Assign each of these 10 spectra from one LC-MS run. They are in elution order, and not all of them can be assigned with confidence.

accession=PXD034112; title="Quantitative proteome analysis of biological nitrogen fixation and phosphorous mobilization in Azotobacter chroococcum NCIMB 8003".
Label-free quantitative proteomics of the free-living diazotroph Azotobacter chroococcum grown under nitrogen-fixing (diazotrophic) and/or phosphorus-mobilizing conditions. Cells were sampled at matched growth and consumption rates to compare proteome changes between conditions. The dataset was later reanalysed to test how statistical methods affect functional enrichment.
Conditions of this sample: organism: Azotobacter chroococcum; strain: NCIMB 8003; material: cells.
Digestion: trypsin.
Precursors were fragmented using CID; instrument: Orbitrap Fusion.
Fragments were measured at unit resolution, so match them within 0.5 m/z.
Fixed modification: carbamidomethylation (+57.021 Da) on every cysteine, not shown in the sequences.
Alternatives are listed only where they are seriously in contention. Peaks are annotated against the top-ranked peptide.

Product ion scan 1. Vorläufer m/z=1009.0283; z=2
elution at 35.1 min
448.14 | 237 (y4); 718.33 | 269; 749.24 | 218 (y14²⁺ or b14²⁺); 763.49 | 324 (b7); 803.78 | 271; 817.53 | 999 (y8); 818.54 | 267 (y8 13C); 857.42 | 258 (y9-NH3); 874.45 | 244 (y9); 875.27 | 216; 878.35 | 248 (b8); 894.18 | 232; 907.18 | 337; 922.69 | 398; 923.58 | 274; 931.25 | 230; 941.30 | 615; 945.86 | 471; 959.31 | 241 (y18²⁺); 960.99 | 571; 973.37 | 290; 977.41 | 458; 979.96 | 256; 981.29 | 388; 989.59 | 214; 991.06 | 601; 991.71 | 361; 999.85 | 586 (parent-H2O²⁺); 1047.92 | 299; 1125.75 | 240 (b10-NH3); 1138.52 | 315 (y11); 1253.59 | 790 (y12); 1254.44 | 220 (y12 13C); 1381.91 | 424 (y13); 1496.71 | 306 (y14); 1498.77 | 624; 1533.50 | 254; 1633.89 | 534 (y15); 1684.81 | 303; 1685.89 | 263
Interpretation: VAVIHDKDTYGQGIADSAR at M+1
Est. probability: 0.99
Modified residues: none | Theoretical neutral mass: 2015.0072 Da | Measured neutral mass: 2016.042 Da (M+1 peak)

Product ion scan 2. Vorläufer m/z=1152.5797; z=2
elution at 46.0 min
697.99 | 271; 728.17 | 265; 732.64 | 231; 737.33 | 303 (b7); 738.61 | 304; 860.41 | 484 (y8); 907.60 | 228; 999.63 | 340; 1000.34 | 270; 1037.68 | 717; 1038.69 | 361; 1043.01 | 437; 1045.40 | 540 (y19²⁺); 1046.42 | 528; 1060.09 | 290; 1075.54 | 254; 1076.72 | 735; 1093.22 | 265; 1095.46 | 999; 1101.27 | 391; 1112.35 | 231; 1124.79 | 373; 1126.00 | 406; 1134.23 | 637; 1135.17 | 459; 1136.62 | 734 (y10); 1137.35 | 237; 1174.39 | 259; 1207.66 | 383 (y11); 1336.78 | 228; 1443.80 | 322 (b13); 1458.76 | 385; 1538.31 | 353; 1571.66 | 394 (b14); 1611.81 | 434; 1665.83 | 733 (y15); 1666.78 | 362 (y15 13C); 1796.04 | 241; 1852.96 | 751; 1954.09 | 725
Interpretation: VNHTGEVCAQALYQGQSLTAR at M+1
Est. probability: 0.90
Modified residues: only the fixed ones | Theoretical neutral mass: 2302.1124 Da | Measured neutral mass: 2303.145 Da (M+1 peak)

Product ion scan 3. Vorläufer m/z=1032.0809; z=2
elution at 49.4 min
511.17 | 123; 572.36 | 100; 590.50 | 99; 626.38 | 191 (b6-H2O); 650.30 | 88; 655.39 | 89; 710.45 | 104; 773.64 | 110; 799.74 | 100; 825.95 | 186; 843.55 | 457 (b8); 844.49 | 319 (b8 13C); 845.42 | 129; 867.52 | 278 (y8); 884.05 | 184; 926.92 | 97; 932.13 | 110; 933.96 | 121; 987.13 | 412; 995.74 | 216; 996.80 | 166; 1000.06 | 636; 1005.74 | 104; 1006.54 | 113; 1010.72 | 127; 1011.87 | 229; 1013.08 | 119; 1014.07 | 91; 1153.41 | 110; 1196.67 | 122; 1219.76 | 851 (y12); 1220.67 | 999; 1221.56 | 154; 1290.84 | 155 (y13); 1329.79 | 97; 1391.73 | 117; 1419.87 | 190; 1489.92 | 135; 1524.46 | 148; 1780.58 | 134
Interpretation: TVINTDKAPAAIGTYSQAIK at M+1
Est. probability: 0.60
Could also be: TVIN[+0.9840]TDKAPAAIGTYSQAIK, probability 0.15
Measured neutral mass: 2062.147 Da (M+1 peak)

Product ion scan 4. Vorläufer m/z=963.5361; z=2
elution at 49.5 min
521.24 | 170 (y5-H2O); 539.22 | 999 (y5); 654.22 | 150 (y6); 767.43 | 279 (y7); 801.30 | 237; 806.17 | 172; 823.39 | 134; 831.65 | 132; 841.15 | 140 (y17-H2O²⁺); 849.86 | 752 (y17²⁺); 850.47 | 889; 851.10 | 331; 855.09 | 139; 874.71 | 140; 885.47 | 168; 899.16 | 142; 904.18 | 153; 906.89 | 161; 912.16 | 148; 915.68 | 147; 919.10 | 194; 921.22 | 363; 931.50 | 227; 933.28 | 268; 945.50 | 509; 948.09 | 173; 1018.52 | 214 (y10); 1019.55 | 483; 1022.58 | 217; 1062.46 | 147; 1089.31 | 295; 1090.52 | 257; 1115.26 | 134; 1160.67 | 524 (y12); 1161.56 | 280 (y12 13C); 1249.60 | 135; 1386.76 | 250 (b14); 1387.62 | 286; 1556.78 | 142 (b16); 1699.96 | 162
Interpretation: ILPLAQEAAGGHLDGIGHR at M+1
Est. probability: 0.99
Modified residues: none | Theoretical neutral mass: 1924.0279 Da | Measured neutral mass: 1925.058 Da (M+1 peak)

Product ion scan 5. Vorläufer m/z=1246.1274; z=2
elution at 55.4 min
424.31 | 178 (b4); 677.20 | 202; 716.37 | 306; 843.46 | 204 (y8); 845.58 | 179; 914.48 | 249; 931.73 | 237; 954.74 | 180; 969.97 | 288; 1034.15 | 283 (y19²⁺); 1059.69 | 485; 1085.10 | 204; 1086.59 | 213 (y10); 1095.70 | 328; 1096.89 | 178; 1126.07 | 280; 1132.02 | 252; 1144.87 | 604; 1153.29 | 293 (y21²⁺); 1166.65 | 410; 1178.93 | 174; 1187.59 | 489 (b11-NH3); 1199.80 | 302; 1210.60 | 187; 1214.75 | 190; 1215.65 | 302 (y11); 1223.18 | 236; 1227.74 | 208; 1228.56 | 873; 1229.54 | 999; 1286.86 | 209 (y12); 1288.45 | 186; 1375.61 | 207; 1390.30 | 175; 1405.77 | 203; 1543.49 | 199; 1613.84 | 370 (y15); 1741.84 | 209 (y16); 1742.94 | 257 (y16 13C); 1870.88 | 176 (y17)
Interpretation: QGHTPVEQAQQAEGWQVVEAAAR at M+1
Est. probability: 0.90
Modified residues: none | Theoretical neutral mass: 2489.2047 Da | Measured neutral mass: 2490.240 Da (M+1 peak)

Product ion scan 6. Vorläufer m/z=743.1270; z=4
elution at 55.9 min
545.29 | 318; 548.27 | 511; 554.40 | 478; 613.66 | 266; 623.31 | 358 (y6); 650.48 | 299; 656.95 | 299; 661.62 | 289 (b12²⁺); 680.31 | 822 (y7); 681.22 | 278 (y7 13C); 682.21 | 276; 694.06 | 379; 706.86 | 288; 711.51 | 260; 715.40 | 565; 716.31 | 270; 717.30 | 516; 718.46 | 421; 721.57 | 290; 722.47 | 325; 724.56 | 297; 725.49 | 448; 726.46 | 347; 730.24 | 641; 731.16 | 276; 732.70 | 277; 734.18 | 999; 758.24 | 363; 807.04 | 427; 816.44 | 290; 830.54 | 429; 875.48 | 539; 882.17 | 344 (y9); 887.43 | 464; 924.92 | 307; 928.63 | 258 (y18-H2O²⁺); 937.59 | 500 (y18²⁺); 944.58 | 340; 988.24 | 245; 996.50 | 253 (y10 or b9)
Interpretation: RGVVEPGDWVILTKGDSYNTTGGTNGM[+15.9949]K at M+1
Est. probability: 0.85
Modified residues: oxidation on M27 | Theoretical neutral mass: 2967.4396 Da | Measured neutral mass: 2968.479 Da (M+1 peak)

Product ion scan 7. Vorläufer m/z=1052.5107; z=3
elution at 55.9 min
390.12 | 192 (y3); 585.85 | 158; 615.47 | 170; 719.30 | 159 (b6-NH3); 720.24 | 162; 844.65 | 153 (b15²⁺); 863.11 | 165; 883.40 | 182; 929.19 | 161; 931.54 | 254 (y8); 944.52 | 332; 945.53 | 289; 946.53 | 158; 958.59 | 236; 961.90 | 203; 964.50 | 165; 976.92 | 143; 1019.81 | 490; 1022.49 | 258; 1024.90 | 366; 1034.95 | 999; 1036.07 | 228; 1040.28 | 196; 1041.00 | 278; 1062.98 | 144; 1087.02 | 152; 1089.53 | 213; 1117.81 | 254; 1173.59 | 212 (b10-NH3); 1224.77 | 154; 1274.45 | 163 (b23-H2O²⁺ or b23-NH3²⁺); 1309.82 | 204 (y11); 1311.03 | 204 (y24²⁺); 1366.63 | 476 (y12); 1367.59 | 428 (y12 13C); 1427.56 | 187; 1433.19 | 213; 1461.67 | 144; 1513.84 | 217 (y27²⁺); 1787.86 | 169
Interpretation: QYDQNSIEIVGHTDSTGSYQNNLSLSQR at M+1
Est. probability: 0.85
Modified residues: none | Theoretical neutral mass: 3153.4599 Da | Measured neutral mass: 3154.510 Da (M+1 peak)

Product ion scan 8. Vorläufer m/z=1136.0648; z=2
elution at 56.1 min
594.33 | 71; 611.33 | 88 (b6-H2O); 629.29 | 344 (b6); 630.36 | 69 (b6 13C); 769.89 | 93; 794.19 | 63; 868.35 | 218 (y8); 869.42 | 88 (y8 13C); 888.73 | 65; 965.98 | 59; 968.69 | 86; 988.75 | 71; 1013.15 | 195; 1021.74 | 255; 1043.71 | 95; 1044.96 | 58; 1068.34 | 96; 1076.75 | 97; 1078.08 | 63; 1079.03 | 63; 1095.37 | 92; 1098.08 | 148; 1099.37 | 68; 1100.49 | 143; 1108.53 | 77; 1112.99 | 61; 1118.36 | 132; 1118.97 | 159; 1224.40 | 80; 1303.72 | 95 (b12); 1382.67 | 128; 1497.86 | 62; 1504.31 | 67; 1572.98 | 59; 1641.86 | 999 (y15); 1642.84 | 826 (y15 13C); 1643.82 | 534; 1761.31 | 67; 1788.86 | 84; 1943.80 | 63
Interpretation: SQVTNVPYGDLEVGQQASYSK at M+1
Est. probability: 0.45
Could also be: SQVTNVPYGDLEVGQ[+0.9840]QASYSK, probability 0.05; SQVTNVPYGDLEVGQQ[+0.9840]ASYSK, probability 0.05
Measured neutral mass: 2270.115 Da (M+1 peak)

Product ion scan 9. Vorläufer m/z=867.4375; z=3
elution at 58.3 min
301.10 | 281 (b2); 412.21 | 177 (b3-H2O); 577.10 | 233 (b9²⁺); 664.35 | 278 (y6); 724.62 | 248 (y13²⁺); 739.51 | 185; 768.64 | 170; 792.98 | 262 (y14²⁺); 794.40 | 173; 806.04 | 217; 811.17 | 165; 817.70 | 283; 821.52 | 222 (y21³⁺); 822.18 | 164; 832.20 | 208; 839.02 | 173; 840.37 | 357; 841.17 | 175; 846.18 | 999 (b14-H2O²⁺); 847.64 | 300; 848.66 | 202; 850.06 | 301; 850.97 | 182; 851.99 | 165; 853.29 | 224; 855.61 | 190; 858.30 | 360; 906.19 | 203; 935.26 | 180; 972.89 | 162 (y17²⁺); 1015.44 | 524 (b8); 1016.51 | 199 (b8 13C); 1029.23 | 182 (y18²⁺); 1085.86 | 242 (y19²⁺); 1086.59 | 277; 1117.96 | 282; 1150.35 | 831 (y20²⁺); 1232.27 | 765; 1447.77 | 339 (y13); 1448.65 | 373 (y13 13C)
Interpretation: HYEIIFLVHPDQSEQVGGM[+15.9949]VER at M+1
Est. probability: 0.80
Could also be: HYEIIFLVHPDQ[+0.9840]SEQVGGM[+15.9949]VER, probability 0.10
Measured neutral mass: 2599.291 Da (M+1 peak)

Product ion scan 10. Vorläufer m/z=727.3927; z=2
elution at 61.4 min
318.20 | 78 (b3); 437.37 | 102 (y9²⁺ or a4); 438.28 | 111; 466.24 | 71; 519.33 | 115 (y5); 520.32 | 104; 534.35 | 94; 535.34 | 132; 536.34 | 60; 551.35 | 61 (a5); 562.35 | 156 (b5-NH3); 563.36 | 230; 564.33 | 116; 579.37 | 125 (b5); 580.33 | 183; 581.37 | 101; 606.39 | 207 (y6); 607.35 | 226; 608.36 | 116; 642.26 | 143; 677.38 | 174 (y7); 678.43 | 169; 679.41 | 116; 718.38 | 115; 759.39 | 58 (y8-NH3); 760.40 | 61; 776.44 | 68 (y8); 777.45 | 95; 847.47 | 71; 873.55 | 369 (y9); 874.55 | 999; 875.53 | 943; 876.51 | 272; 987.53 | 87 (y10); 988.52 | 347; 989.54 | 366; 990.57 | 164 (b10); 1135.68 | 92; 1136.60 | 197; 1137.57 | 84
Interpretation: IGFFNPVASGSEVK at M+2
Est. probability: 0.80
Could also be: IGFFN[+0.9840]PVASGSEVK at M+1, probability 0.15
Measured neutral mass: 1452.771 Da (M+2 peak)